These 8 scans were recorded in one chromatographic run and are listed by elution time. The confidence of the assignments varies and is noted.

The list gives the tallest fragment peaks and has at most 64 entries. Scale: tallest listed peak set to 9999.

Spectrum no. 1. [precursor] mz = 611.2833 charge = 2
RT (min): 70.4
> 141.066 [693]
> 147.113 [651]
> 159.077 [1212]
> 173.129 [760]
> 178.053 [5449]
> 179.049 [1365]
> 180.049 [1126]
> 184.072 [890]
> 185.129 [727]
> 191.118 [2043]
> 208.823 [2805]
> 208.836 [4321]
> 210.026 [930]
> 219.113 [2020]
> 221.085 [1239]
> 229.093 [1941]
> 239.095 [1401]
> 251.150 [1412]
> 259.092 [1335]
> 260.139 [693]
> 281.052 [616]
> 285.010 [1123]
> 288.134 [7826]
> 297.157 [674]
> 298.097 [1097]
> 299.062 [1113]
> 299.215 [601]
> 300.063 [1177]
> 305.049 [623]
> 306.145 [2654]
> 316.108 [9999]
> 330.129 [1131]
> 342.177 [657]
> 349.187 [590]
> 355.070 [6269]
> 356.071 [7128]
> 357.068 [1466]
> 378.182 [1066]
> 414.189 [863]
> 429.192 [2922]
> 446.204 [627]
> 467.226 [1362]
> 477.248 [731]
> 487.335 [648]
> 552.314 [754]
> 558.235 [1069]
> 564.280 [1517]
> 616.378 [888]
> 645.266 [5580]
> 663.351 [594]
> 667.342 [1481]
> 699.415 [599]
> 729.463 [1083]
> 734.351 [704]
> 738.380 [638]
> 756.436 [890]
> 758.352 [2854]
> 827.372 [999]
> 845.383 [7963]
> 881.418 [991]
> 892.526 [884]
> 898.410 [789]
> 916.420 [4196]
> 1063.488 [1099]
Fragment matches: 179.049 = y1 +C[+57.0215], 316.108 = y2 +H, 429.192 = y3 +L, 558.235 = y4 +E, 645.266 = y5 +S, 758.352 = y6 +L, 845.383 = y7 +S, 916.420 = y8 +A, 1063.488 = y9 +F, 159.077 = b2 +GT, 306.145 = b3 +F, 298.097 = y2-H2O, 827.372 = y7-H2O, 414.189 = y7-H2O^2+, 898.410 = y8-H2O, 141.066 = b2-H2O, 288.134 = b3-H2O, 446.204 = b5-H2O, 191.118 = int FA-CO, 219.113 = int FA, 251.150 = int LH, 467.226 = int SELH
Candidate peptides:
  GTFASLSELHC[+57.0215] (99%)
Precursor error: +2.0 ppm

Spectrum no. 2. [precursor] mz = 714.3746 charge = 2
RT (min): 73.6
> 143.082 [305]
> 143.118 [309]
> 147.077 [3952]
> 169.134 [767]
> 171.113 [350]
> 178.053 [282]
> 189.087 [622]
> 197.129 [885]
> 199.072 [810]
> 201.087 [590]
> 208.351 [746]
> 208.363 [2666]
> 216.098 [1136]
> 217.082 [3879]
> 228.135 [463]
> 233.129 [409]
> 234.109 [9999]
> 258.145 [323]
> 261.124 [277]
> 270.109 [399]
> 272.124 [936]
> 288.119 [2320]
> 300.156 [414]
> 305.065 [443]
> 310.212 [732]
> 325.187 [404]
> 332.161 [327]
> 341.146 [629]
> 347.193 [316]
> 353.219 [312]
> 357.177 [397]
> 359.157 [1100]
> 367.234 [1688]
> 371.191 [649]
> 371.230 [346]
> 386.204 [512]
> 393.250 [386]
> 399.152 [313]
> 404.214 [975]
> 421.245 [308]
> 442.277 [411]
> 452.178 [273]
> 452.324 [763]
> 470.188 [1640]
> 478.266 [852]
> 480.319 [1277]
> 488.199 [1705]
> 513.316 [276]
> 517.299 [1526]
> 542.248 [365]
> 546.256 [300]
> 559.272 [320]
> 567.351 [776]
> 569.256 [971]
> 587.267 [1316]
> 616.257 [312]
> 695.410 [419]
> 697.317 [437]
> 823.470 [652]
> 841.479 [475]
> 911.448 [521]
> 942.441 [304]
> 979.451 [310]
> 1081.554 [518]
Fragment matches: 147.077 = y1 +Q, 234.109 = y2 +S, 347.193 = y3 +I, 404.214 = y4 +G, 517.299 = y5 +I, 841.479 = y8 +QPV, 217.082 = b2 +SE, 288.119 = b3 +A, 359.157 = b4 +A, 488.199 = b5 +E, 587.267 = b6 +V, 911.448 = b9 +QPV, 1081.554 = b11 +IG, 216.098 = y2-H2O, 386.204 = y4-H2O, 695.410 = y7-H2O, 823.470 = y8-H2O, 199.072 = b2-H2O, 270.109 = b3-H2O, 341.146 = b4-H2O, 470.188 = b5-H2O, 569.256 = b6-H2O, 697.317 = b7-H2O, 189.087 = a2, 559.272 = a6, 143.082 = int AA, 143.118 = int IG-CO, 169.134 = int PV-CO, 171.113 = int IG, 197.129 = int PV, 201.087 = int EA, 228.135 = int VQ, 258.145 = int GIS, 272.124 = int EAA, 300.156 = int AEV, 310.212 = int PVI, 325.187 = int VQP, 357.177 = int EVQ, 367.234 = int PVIG, 371.191 = int AAEV, 371.230 = int IGIS, 480.319 = int PVIGI, 567.351 = int PVIGIS
Candidate peptides:
  SEAAEVQPVIGISQ (99%)
Precursor error: +3.0 ppm

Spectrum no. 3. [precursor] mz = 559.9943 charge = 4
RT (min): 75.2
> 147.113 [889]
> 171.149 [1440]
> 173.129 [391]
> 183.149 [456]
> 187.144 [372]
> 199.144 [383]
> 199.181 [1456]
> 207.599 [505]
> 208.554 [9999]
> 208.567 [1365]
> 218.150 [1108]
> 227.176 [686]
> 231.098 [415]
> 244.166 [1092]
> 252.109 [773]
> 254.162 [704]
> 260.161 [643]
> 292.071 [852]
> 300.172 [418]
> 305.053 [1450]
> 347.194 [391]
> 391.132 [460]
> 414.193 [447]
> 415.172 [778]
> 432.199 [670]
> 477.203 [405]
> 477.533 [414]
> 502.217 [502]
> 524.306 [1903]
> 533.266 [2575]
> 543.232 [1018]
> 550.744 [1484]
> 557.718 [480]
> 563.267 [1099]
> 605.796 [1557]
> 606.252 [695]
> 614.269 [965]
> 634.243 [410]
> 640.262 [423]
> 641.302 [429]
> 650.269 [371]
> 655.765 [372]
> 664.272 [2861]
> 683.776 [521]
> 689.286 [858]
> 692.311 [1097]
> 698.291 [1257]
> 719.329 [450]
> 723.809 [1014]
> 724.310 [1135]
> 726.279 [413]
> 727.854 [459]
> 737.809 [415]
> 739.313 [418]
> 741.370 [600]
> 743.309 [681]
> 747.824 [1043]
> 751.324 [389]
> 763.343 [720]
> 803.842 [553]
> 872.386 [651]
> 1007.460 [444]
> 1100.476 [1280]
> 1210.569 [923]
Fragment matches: none made
Candidate peptides: unidentified

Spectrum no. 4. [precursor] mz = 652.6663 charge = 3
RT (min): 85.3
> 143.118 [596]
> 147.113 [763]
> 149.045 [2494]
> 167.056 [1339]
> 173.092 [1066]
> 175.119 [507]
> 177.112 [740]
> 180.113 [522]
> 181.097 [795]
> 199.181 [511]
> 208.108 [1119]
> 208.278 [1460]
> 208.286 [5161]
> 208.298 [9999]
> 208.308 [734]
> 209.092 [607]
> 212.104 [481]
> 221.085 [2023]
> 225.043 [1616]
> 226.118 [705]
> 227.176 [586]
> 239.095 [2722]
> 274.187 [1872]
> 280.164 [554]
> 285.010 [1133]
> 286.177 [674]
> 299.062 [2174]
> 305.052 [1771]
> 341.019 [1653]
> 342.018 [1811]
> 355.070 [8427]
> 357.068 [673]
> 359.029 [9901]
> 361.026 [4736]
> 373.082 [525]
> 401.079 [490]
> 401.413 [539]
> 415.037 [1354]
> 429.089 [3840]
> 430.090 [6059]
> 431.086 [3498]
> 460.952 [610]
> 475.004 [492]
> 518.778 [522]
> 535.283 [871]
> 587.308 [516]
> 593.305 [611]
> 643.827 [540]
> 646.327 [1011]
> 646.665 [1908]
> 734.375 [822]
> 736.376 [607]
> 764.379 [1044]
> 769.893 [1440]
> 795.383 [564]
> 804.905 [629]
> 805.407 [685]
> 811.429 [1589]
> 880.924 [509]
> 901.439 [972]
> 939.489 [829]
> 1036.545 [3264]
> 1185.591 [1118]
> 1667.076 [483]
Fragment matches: 175.119 = y1 +R, 535.283 = y5, 811.429 = y7 +YL, 939.489 = y8 +Q, 1036.545 = y9 +P, 518.778 = y9^2+, 587.308 = y10^2+ +H, 734.375 = y12^2+ +FF, 226.118 = b2 +QP, 208.108 = b2-H2O, 209.092 = b2-NH3, 764.379 = b6-H2O, 901.439 = b7-H2O, 646.327 = parent-H2O^3+, 646.665 = parent-NH3^3+
Candidate peptides:
  QPVYFFHPQYLSSVSR with an M+1 precursor (90%)

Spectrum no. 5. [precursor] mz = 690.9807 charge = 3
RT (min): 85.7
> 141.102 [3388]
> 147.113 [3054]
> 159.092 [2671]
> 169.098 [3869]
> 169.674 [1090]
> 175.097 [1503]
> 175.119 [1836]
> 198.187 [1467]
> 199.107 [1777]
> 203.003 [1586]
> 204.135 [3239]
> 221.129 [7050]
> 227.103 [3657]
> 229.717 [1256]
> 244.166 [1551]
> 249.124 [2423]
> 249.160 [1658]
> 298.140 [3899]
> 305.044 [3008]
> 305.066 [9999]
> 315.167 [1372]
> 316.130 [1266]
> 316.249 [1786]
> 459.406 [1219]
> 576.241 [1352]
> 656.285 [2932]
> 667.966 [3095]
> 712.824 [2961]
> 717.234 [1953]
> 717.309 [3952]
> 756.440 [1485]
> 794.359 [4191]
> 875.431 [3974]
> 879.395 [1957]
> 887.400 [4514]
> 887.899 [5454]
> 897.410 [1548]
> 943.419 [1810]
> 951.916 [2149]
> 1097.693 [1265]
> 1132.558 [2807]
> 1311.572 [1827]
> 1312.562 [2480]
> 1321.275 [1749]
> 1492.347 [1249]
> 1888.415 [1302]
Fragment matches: 147.113 = y1 +K, 204.135 = y2 +G, 875.431 = y8, 1311.572 = y12, 656.285 = y12^2+, 712.824 = y13^2+ +I, 794.359 = y14^2+ +Y, 887.400 = y15^2+ +W, 951.916 = y16^2+ +E, 169.098 = b2 +AP, 298.140 = b3 +E, 315.167 = y3-H2O, 141.102 = a2, 159.092 = imm(W), 887.899 = y15^2+ 13C
Candidate peptides:
  APEWYIGDQNPMLNSEGK + a sodium ion in place of a proton (+21.982 Da) (site open) (40%)

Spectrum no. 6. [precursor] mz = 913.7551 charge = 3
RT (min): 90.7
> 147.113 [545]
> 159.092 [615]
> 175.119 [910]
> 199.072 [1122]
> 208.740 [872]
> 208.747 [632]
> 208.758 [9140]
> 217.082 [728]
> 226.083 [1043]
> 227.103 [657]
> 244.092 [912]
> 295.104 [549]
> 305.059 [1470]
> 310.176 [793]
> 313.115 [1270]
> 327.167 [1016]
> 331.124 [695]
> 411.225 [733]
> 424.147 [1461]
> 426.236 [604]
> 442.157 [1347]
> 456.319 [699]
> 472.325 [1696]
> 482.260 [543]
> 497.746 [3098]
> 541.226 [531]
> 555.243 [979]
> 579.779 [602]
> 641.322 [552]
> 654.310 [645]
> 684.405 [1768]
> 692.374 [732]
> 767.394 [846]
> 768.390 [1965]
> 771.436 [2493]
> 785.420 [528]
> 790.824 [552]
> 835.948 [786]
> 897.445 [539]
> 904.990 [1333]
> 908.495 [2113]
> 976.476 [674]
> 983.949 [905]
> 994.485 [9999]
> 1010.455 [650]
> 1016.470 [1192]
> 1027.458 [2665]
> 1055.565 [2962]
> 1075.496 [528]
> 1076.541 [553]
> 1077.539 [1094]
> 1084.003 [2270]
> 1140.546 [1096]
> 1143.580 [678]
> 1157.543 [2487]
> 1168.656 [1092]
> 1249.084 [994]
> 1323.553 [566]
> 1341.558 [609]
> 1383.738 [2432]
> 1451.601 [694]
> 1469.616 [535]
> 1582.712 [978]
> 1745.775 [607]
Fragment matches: 147.113 = y1 +K, 310.176 = y2 +Y, 411.225 = y3 +T, 482.260 = y4 +A, 768.390 = y7 +GTQ, 994.485 = y9 +PE, 497.746 = y9^2+, 1157.543 = y10 +Y, 983.949 = y17^2+, 1027.458 = y18^2+ +S, 1084.003 = y19^2+ +L, 1140.546 = y20^2+ +I, 244.092 = b2 +EN, 331.124 = b3 +S, 1341.558 = b12, 1469.616 = b13 +Q, 1582.712 = b14 +L, 1745.775 = b15 +Y, 976.476 = y9-H2O, 1075.496 = y19-NH3^2+, 226.083 = b2-H2O, 313.115 = b3-H2O, 442.157 = b4-H2O, 555.243 = b5-H2O, 1323.553 = b12-H2O, 1451.601 = b13-H2O, 199.072 = int SE-H2O, 217.082 = int SE, 227.103 = int PE, 159.092 = imm(W)
Candidate peptides:
  ENSEILSGSWSEQLYPEGTQATYK and a sodium ion in place of a proton (+21.982 Da), position not fixed by the fragments (90%)

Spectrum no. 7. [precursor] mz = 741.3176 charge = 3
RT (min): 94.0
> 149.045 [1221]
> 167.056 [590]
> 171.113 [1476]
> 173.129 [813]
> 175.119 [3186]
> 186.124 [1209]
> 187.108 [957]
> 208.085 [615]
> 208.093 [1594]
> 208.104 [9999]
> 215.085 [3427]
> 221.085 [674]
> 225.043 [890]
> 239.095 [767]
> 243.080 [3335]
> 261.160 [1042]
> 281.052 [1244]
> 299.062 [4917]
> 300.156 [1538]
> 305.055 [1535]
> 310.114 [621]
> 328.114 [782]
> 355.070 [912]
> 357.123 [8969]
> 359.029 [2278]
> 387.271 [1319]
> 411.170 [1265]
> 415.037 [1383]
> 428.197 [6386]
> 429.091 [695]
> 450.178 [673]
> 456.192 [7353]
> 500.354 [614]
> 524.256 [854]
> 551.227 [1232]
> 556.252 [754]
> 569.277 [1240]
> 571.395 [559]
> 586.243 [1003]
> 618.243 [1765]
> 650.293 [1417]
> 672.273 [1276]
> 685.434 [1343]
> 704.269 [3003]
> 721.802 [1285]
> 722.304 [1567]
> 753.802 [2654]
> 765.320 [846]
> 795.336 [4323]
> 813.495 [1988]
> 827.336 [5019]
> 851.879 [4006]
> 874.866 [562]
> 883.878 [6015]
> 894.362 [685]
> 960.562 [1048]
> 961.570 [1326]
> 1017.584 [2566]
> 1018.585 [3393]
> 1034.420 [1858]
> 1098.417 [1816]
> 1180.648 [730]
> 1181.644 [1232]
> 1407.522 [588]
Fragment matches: 175.119 = y1 +R, 450.178 = y3 +C[+57.0215]D, 551.227 = y4 +T, 650.293 = y5 +V, 765.320 = y6 +D, 894.362 = y7 +E, 1098.417 = y9 +GM[+15.9949], 618.243 = y10^2+ +H, 1407.522 = y12 +GD, 704.269 = y12^2+, 753.802 = y13^2+ +V, 827.336 = y14^2+ +F, 883.878 = y15^2+ +I, 243.080 = b2 +C[+39.9949]V, 357.123 = b3 +N, 456.192 = b4 +V, 569.277 = b5 +I, 1034.420 = y9-CH4SO, 586.243 = y10-CH4SO^2+, 672.273 = y12-CH4SO^2+, 721.802 = y13-CH4SO^2+, 795.336 = y14-CH4SO^2+, 851.879 = y15-CH4SO^2+, 874.866 = y15-H2O^2+, 215.085 = a2, 428.197 = a4, 261.160 = int IF, 310.114 = int GDH, 722.304 = y13-CH4SO^2+ 13C
Candidate peptides:
  C[+39.9949]VNVIFVGDHGM[+15.9949]EDVTC[+57.0215]DR (75%)

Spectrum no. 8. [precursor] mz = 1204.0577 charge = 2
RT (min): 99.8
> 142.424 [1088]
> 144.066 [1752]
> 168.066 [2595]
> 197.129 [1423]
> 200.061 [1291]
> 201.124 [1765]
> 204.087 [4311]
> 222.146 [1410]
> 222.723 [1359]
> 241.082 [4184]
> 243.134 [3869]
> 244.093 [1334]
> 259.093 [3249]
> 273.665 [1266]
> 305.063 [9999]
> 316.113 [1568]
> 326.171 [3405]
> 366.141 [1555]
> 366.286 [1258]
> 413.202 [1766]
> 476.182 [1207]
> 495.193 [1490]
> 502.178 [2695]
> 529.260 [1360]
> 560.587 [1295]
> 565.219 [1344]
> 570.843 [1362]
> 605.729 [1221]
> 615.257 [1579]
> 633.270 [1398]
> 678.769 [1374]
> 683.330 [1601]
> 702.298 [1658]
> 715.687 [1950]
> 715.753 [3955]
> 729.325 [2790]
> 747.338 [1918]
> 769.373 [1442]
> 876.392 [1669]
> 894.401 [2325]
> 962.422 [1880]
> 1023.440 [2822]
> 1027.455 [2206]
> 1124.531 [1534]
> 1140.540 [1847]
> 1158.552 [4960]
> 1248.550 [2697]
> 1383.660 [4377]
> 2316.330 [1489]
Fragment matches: 633.270 = y6, 962.422 = y9 +ESL, 1158.552 = y11 +PV, 1383.660 = y14 +GPA, 201.124 = b2 +SL, 529.260 = b5 +AQE, 747.338 = b7 +M[+15.9949]A, 894.401 = b8 +F, 1023.440 = b9 +E, 1248.550 = b12 +GPA, 243.134 = y2-H2O, 615.257 = y6-H2O, 1140.540 = y11-H2O, 683.330 = b7-CH4SO, 729.325 = b7-H2O, 876.392 = b8-H2O, 244.093 = int GGE, 316.113 = int GEE, 326.171 = int PVE, 413.202 = int PVES, 476.182 = int AQEM[+15.9949], 495.193 = int EM[+15.9949]AF
Candidate peptides:
  SLAQEM[+15.9949]AFEGPAPVESLGGEEEI with an M+1 precursor (90%)

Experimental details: The sample was prepared from Mus musculus. Conditions of this sample: material: cerebrospinal fluid. The enzyme used for digestion was trypsin. The peptide ions were fragmented by HCD; the mass spectrometer was Q Exactive HF.